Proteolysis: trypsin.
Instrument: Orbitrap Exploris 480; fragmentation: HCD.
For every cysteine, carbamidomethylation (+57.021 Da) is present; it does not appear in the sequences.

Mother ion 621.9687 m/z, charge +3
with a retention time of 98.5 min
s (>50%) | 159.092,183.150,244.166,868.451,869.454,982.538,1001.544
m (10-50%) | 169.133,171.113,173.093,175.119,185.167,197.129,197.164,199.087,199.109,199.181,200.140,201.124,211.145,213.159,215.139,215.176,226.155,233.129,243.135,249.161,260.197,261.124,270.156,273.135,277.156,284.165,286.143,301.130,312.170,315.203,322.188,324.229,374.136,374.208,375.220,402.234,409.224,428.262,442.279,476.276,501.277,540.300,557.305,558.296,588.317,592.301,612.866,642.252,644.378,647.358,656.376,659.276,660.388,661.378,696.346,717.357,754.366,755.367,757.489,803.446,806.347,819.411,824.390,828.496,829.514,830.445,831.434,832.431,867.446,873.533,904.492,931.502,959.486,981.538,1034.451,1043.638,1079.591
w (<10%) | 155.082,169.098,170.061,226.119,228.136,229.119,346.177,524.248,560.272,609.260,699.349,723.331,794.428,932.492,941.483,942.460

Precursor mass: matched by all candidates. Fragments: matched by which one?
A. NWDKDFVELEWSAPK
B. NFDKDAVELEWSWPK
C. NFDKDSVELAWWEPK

(A)
Ion matches (b and y): 11 for A, 1 for B and 2 for C.

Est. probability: 99%
Matched peaks: 244.166 y2; 315.203 y3; 402.234 y4; 588.317 y5; 717.357 y6; 830.445 y7; 959.486 y8; 301.130 b2; 659.276 b5; 806.347 b6; 1034.451 b8; 226.155 y2-H2O; 699.349 y6-H2O; 941.483 y8-H2O; 942.460 y8-NH3; 642.252 b5-NH3; 723.331 b11-NH3^2; 273.135 a2; 159.092 imm. W